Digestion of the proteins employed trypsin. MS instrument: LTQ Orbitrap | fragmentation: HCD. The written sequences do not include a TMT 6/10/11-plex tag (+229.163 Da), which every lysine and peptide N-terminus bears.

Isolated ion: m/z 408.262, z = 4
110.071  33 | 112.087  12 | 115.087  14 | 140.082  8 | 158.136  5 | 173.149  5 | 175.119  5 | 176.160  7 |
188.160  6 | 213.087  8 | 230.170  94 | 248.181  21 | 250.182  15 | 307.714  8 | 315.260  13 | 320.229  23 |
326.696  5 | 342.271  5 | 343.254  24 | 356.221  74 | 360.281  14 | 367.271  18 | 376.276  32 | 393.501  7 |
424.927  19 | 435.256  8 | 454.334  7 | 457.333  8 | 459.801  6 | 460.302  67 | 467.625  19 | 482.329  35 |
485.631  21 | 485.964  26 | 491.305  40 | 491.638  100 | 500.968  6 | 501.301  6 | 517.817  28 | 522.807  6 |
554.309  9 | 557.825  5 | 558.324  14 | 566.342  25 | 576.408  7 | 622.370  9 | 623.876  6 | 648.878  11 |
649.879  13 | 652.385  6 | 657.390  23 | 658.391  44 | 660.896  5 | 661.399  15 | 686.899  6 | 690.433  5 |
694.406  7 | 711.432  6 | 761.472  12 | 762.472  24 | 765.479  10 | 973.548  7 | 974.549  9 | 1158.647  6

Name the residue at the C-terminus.
K = lysine.

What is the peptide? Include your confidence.
IRPDGEKK (0.99)

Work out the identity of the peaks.
mz,ion
112.087,immonium R-NH3
230.170,intact tag
250.182,b2++
315.260,a1
343.254,b1
356.221,b4++
367.271,y2++
376.276,y1
460.302,y4++
482.329,b2-NH3
517.817,y5++
557.825,y6-NH3++
566.342,y6++
694.406,b4-NH3
711.432,b4

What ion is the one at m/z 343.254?
m/z 343.254 is assigned as b1, that is, the first residue (I), charge 1+.